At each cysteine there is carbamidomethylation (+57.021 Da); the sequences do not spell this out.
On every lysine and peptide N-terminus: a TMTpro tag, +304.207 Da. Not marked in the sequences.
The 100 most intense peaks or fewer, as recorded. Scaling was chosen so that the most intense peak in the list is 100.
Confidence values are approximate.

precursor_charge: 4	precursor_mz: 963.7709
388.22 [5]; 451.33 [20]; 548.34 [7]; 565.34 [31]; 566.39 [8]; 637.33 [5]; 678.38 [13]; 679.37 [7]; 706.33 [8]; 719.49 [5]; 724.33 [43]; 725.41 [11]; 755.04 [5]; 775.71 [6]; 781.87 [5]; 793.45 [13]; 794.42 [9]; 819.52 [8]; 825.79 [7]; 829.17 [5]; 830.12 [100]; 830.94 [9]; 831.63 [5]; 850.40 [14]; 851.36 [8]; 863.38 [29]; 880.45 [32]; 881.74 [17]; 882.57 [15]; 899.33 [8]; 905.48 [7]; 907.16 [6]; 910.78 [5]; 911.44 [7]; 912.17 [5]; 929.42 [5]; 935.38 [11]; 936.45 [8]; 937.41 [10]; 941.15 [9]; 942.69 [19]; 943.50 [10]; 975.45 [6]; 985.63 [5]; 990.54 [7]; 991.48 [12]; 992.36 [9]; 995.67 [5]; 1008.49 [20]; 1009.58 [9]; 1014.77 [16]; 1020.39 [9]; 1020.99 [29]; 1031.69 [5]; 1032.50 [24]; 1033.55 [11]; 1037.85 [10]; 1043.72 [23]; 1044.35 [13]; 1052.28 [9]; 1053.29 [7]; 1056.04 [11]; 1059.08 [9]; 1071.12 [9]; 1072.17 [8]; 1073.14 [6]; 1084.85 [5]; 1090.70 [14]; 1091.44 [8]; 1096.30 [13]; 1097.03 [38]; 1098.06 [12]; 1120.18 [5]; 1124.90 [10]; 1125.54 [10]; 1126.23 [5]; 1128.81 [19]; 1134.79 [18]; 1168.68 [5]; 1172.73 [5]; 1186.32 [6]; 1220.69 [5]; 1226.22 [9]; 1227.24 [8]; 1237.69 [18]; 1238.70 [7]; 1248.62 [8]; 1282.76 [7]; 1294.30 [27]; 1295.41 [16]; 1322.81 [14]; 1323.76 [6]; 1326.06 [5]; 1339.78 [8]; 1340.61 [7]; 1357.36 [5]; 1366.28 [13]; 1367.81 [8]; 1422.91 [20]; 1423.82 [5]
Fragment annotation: 451.33 y(1) +K, 565.34 y(2) +N, 678.38 y(3) +L, 793.45 y(4) +D, 880.45 y(5) +S, 1008.49 y(6) +Q, 1020.99 y(16)++, 1043.72 y(25)+++, 637.33 b(4), 724.33 b(5) +S, 975.45 b(8) +PPG, 1032.50 b(9) +G, 830.12 b(12)++ +PPK, 1014.77 b(16)++, 1071.12 b(17)++ +L, 1128.81 b(18)++ +D, 1237.69 b(20)++ +SM, 1294.30 b(21)++ +L, 1322.81 b(22)++ +G, 1366.28 b(23)++ +S, 1422.91 b(24)++ +L, 548.34 y(2)-NH3, 990.54 y(6)-H2O, 991.48 y(6)-NH3, 1248.62 y(9)-NH3, 706.33 b(5)-H2O, 566.39 y(2) isotope, 679.37 y(3) isotope, 725.41 b(5) isotope, 794.42 y(4) isotope, 992.36 y(6)-NH3 isotope, 1009.58 y(6) isotope, 1033.55 b(9) isotope
What it could be:
- TGSSSPPGGPPKPGSQLDSMLGSLQSDLNK (0.99)
Mods: only the fixed ones | Theoretical neutral mass: 3851.0557 Da | Backbone bonds with an ion: 19 of 29 | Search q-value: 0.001 | Protein match: Paxillin (PXN, P49023) | Neutral mass: 3851.054 Da | Residues whose order the peaks leave open: T1-S4, P6-G8, P10-K12, P13-G14, S15-Q16, S19-M20

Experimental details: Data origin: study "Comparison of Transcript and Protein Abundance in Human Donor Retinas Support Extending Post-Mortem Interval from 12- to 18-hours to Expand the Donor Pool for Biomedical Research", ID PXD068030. Biological source: Homo sapiens. Digested with trypsin. Tandem mass spectra were obtained on Orbitrap Eclipse by means of CID fragmentation. The fragment scans are low resolution (about ±0.5 m/z).